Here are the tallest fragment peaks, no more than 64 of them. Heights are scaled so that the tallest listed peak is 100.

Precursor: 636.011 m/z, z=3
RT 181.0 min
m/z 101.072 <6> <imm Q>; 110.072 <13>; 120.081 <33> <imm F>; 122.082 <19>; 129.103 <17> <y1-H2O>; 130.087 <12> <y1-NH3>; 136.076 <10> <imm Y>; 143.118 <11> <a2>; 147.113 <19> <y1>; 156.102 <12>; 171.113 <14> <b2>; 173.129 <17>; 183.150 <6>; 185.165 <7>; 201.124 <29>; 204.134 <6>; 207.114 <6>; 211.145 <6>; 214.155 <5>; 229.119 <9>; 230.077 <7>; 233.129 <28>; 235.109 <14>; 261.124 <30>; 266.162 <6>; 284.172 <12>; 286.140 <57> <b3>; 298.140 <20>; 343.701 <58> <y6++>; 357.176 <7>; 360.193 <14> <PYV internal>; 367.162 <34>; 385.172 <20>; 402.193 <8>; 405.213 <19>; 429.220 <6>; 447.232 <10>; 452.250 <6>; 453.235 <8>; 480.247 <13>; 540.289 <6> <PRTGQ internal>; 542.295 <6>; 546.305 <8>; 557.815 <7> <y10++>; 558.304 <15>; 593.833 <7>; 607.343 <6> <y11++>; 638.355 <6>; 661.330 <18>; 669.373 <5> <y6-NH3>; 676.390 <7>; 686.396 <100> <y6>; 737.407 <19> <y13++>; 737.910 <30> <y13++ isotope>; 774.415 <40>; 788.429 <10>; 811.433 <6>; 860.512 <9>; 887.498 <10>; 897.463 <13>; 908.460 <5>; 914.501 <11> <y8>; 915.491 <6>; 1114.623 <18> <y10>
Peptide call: LGDFPYVSILDPRTGQK (prob. 99%)
PTMs: none
Calculated mass: 1904.9996 Da
Share of listed intensity explained: 45%
Bond coverage: 8 of 16
Protein match: UBX domain-containing protein 7 (UBXN7, O94888)

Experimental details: Species of origin: Homo sapiens. Sample details: method: Q Exactive, LC-MS/MS. Protein digestion was performed with trypsin. Frag. method: HCD.